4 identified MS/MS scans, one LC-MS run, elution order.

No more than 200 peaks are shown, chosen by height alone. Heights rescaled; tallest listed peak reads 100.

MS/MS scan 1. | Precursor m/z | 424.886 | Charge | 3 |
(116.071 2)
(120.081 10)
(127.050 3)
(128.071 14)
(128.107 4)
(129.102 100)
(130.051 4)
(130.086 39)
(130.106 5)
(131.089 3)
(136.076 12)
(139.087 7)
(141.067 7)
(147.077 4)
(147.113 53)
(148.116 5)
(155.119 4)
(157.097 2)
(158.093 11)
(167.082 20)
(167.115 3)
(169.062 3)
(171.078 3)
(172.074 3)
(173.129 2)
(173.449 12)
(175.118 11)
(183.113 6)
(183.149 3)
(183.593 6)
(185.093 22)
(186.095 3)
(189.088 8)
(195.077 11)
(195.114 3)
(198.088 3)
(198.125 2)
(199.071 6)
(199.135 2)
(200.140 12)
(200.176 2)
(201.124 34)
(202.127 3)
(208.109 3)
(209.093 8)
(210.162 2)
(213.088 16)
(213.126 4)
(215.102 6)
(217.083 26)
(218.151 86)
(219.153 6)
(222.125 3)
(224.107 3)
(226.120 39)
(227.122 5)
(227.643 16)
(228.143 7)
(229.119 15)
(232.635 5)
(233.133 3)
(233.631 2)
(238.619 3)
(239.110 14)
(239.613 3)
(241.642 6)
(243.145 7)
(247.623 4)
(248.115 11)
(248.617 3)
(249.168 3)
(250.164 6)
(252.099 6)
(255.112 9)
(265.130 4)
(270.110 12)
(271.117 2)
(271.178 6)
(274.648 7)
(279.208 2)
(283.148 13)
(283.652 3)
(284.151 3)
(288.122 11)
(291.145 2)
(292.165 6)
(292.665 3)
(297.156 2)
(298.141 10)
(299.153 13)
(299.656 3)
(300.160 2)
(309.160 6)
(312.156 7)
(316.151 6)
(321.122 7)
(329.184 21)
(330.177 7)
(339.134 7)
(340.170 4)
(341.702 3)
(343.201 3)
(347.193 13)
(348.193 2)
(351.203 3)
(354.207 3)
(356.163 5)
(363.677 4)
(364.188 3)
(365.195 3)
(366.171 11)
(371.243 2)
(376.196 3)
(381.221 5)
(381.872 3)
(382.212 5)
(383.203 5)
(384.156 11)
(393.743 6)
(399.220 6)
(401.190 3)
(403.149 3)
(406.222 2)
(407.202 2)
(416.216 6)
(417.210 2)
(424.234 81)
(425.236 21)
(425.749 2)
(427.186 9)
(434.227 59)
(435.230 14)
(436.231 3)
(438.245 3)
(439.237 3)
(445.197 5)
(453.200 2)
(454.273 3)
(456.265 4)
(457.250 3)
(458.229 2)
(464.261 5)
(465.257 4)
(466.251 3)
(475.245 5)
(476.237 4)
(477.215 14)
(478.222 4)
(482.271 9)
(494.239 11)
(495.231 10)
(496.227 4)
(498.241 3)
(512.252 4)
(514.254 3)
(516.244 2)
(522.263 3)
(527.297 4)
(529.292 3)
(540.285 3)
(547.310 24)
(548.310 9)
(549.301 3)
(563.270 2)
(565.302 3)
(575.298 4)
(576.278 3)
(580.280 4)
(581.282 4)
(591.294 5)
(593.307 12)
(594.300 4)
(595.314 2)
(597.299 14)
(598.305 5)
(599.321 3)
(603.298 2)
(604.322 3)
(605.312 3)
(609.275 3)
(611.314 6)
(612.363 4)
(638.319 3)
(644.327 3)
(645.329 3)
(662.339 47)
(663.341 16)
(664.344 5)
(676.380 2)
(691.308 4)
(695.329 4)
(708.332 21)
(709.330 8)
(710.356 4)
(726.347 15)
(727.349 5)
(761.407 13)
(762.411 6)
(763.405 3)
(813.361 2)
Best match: [+26.0157]-EGGNKVDISEAK
Match confidence: 85%
PTMs: an acetaldehyde adduct on the N-terminus | Matched intensity: 53% | Protein match: Electron transfer flavoprotein FAD-binding domain protein (etfA, D5RDU7) | Location: 259-270 | Order not fixed by the main ion series: E1-G2
Interpreted peaks: 128.071 = a1 | 129.102 = y1-H2O | 130.086 = y1-NH3 | 130.106 = y1-H2O isotope | 131.089 = y1-NH3 isotope | 147.113 = y1 | 148.116 = y1 isotope | 172.074 = int GN | 185.093 = a2 | 186.095 = a2 isotope | 189.088 = int SE-CO | 195.077 = b2-H2O | 199.071 = int SE-H2O | 200.140 = y2-H2O | 201.124 = y2-NH3 | 202.127 = y2-NH3 isotope | 213.088 = b2 | 215.102 = int VD | 217.083 = int SE | 218.151 = y2 | 219.153 = y2 isotope | 229.119 = int DI | 243.145 = int NK | 247.623 = b5-H2O++ | 248.115 = b5-NH3++ | 248.617 = b5-NH3++ isotope | 252.099 = b3-H2O | 270.110 = b3 | 271.117 = b3 isotope | 288.122 = int SEA | 297.156 = b6-H2O++ | 298.141 = int DIS-H2O | 316.151 = int DIS | 329.184 = y3-H2O | 343.201 = int KVD | 347.193 = y3 | 348.193 = y3 isotope | 363.677 = b7++ | 384.156 = b4 | 416.216 = y4-H2O | 434.227 = y4 | 435.230 = y4 isotope | 436.231 = y4 2nd isotope | 445.197 = int DISE | 494.239 = b5-H2O | 512.252 = b5 | 529.292 = y5-H2O | 547.310 = y5 | 548.310 = y5 isotope | 593.307 = b6-H2O | 611.314 = b6 | 644.327 = y6-H2O | 662.339 = y6 | 663.341 = y6 isotope | 664.344 = y6 2nd isotope | 708.332 = b7-H2O | 709.330 = b7-H2O isotope | 726.347 = b7 | 727.349 = b7 isotope | 761.407 = y7 | 762.411 = y7 isotope

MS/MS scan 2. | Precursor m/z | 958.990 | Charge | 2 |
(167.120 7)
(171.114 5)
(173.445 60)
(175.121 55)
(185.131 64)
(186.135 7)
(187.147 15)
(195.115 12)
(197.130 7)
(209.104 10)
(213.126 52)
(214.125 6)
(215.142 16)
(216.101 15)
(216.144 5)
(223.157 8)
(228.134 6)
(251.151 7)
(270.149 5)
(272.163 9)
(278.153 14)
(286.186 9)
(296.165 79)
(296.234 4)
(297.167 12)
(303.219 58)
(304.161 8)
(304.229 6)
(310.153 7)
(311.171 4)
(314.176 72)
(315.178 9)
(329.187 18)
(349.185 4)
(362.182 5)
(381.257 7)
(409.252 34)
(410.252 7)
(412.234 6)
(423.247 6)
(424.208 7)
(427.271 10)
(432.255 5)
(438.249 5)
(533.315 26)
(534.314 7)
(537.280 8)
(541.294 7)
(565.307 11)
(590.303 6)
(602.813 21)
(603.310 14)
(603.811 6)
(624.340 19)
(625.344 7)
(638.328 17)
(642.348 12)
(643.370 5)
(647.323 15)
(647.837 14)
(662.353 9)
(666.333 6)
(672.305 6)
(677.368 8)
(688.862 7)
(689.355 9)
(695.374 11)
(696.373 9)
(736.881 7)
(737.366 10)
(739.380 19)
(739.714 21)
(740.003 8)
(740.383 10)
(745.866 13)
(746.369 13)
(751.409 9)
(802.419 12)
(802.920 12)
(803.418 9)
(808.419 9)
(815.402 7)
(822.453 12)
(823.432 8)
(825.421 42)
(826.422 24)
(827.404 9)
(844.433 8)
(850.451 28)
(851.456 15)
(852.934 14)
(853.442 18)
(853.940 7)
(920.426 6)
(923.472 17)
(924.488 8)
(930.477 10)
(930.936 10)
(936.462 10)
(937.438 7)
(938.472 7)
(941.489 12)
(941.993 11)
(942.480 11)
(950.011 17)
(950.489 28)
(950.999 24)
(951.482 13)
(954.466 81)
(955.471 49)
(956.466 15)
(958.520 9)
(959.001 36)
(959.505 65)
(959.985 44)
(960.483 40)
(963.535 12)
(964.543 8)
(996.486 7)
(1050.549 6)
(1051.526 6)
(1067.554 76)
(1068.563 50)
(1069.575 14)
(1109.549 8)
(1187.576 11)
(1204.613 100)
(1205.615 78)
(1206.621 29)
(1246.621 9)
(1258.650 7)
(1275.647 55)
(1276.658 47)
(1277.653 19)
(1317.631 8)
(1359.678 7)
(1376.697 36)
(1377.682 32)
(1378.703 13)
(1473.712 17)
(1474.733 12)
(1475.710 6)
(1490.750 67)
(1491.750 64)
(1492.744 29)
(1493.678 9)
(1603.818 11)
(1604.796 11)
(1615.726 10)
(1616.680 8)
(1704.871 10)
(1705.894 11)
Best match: [+42.0106]-GITINTAHIEYETEKR
Match confidence: 85%
PTMs: acetylation on the N-terminus | Matched intensity: 72% | Protein match: Elongation factor Tu (tuf, Q8R603) | Location: 60-75 | Order not fixed by the main ion series: G1-I2
Interpreted peaks: 175.121 = y1 | 185.131 = a2 | 186.135 = a2 isotope | 187.147 = int IT-CO | 195.115 = b2-H2O | 197.130 = int IT-H2O | 209.104 = int AH | 213.126 = b2 | 215.142 = int IT | 216.101 = int NT | 216.144 = int IT isotope | 223.157 = int HI-CO | 251.151 = int HI | 286.186 = y2-NH3 | 296.165 = b3-H2O | 297.167 = b3-H2O isotope | 303.219 = y2 | 310.153 = int TAH | 314.176 = b3 | 315.178 = b3 isotope | 329.187 = int TIN | 409.252 = b4-H2O | 410.252 = b4-H2O isotope | 432.255 = y3 | 533.315 = y4 | 534.314 = y4 isotope | 541.294 = b5 | 602.813 = y9++ | 603.310 = y9++ isotope | 603.811 = y9++ 2nd isotope | 624.340 = b6-H2O | 625.344 = b6-H2O isotope | 638.328 = y10++ | 642.348 = b6 | 662.353 = y5 | 688.862 = y11++ | 695.374 = b7-H2O | 696.373 = b7-H2O isotope | 736.881 = y12-H2O++ | 737.366 = y12-NH3++ | 745.866 = y12++ | 746.369 = y12++ isotope | 802.419 = y13++ | 802.920 = y13++ isotope | 803.418 = y13++ 2nd isotope | 822.453 = a8 | 825.421 = y6 | 826.422 = y6 isotope | 844.433 = y14-NH3++ | 850.451 = b8 | 851.456 = b8 isotope | 852.934 = y14++ | 853.442 = y14++ isotope | 853.940 = y14++ 2nd isotope | 936.462 = y7-H2O | 937.438 = y7-NH3 | 950.011 = parent-H2O++ | 950.489 = parent-NH3++ | 954.466 = y7 | 955.471 = y7 isotope | 959.001 = parent++ | 959.505 = parent++ isotope | 963.535 = b9 | 964.543 = b9 isotope | 1067.554 = y8 | 1068.563 = y8 isotope | 1069.575 = y8 2nd isotope | 1187.576 = y9-NH3 | 1204.613 = y9 | 1205.615 = y9 isotope | 1206.621 = y9 2nd isotope | 1275.647 = y10 | 1276.658 = y10 isotope | 1277.653 = y10 2nd isotope | 1359.678 = y11-NH3 | 1376.697 = y11 | 1473.712 = y12-NH3 | 1490.750 = y12 | 1491.750 = y12 isotope | 1492.744 = y12 2nd isotope | 1603.818 = y13 | 1704.871 = y14

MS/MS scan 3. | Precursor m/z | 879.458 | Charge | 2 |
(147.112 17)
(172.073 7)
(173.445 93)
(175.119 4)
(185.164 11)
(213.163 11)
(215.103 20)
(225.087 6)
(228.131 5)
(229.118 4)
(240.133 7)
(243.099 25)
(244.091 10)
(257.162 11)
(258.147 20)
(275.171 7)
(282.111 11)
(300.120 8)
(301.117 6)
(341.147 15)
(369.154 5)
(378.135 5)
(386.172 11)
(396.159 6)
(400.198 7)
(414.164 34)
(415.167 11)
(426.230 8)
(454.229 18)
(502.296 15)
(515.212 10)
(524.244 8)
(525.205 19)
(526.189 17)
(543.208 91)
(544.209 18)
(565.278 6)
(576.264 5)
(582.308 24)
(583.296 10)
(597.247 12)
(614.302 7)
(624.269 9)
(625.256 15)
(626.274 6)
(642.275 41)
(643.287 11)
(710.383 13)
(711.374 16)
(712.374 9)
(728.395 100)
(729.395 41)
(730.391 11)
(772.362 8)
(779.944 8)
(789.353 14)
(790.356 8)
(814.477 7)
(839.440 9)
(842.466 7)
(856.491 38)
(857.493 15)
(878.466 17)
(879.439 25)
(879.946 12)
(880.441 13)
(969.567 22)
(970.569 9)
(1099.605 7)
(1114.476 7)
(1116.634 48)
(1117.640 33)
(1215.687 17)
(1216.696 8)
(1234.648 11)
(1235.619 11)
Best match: [+26.0157]-ESGNEVFIKPENLQK
Match confidence: 90%
PTMs: an acetaldehyde adduct on the N-terminus | Matched intensity: 68% | Protein match: threonine ammonia-lyase (ilvA, D5RDB3) | Location: 32-46 | Order not fixed by the main ion series: E1-S2, P10-E11, N12-L13
Interpreted peaks: 147.112 = y1 | 172.073 = int GN | 215.103 = a2 | 225.087 = b2-H2O | 229.118 = int EV | 243.099 = b2 | 244.091 = int NE | 257.162 = y2-H2O | 258.147 = y2-NH3 | 275.171 = y2 | 282.111 = b3-H2O | 300.120 = b3 | 301.117 = int GNE | 341.147 = int PEN | 396.159 = b4-H2O | 414.164 = b4 | 415.167 = b4 isotope | 454.229 = int PENL | 502.296 = y4 | 515.212 = a5 | 525.205 = b5-H2O | 526.189 = b5-NH3 | 543.208 = b5 | 544.209 = b5 isotope | 624.269 = b6-H2O | 625.256 = b6-NH3 | 642.275 = b6 | 710.383 = y6-H2O | 711.374 = y6-NH3 | 712.374 = y6-NH3 isotope | 728.395 = y6 | 729.395 = y6 isotope | 789.353 = b7 | 790.356 = b7 isotope | 856.491 = y7 | 857.493 = y7 isotope | 969.567 = y8 | 970.569 = y8 isotope | 1099.605 = y9-NH3 | 1116.634 = y9 | 1117.640 = y9 isotope | 1215.687 = y10 | 1216.696 = y10 isotope

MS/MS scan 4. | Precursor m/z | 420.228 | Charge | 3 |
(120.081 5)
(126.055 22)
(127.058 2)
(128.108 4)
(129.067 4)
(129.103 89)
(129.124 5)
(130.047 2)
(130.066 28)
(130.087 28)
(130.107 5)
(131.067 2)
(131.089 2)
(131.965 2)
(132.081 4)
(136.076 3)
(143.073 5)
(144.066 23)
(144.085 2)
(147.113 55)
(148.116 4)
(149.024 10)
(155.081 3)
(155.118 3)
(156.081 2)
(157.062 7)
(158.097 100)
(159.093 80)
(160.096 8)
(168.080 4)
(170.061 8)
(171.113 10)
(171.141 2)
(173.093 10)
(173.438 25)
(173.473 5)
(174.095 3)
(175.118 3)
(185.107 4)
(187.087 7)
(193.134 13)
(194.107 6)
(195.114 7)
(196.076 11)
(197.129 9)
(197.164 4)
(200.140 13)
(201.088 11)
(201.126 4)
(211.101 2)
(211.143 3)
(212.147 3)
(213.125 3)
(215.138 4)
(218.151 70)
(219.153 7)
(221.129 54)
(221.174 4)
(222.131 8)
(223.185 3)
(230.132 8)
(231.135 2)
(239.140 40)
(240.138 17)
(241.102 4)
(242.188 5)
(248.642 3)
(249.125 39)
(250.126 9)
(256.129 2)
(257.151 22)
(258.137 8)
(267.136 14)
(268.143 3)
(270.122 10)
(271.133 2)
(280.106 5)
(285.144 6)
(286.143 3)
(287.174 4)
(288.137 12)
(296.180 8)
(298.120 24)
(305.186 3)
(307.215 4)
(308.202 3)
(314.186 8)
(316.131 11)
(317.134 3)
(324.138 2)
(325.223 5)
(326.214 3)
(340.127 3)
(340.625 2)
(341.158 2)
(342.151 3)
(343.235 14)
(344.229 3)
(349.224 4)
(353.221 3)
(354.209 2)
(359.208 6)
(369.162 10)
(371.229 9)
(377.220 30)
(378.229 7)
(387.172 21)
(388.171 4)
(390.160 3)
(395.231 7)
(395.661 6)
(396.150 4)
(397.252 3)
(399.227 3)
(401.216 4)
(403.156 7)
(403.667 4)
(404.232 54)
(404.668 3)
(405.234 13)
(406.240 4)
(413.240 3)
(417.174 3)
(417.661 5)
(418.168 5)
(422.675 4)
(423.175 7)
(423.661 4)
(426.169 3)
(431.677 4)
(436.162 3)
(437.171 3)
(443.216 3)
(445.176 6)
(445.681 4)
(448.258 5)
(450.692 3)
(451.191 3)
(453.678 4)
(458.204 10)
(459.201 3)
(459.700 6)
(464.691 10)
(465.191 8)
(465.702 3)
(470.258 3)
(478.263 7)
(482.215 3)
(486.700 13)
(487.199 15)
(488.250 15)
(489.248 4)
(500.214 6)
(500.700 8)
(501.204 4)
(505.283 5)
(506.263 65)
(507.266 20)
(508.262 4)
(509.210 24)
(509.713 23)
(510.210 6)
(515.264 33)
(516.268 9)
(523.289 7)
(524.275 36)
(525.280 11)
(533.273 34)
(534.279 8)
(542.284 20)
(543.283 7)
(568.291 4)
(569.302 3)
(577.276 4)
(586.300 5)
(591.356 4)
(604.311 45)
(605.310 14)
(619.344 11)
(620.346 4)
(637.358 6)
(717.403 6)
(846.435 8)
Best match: [+42.0106]-ELKEIAEWAK
Match confidence: 85%
PTMs: acetylation on the N-terminus | Matched intensity: 40% | Protein match: N-acetyl sugar amidotransferase (HMPREF0397_1941, D5RFF6) | Location: 44-53 | Order not fixed by the main ion series: E1-L2
Interpreted peaks: 129.103 = y1-H2O | 130.087 = y1-NH3 | 131.089 = y1-NH3 isotope | 144.066 = a1 | 147.113 = y1 | 148.116 = y1 isotope | 159.093 = imm W | 160.096 = imm W isotope | 194.107 = y3-NH3++ | 200.140 = y2-H2O | 201.126 = y2-NH3 | 218.151 = y2 | 219.153 = y2 isotope | 257.151 = a2 | 258.137 = y4-H2O++ | 267.136 = y4++ | 285.144 = b2 | 353.221 = int LKE-H2O | 371.229 = int LKE | 395.231 = b3-H2O | 404.232 = y3 | 405.234 = y3 isotope | 406.240 = y3 2nd isotope | 413.240 = b3 | 443.216 = int EIAE | 458.204 = int AEWA | 515.264 = y4-H2O | 516.268 = y4-H2O isotope | 524.275 = b4-H2O | 525.280 = b4-H2O isotope | 533.273 = y4 | 534.279 = y4 isotope | 542.284 = b4 | 543.283 = b4 isotope | 586.300 = y5-H2O | 604.311 = y5 | 605.310 = y5 isotope | 637.358 = b5-H2O | 717.403 = y6 | 846.435 = y7

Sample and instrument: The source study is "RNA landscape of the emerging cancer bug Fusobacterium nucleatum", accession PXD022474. The sample comes from Fusobacterium nucleatum subsp. nucleatum ATCC 23726. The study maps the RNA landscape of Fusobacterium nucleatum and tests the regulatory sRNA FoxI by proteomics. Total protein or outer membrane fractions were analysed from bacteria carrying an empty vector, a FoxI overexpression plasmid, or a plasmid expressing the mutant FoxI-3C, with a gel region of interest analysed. Proteins alkylated, acetone precipitated and trypsin digested; peptides desalted and analysed by nano LC-MS/MS on an Orbitrap Fusion with PicoView ion source. The sample: strain: ATCC 23726. Digestion enzyme: trypsin. MS/MS on Orbitrap Fusion, fragmentation by HCD.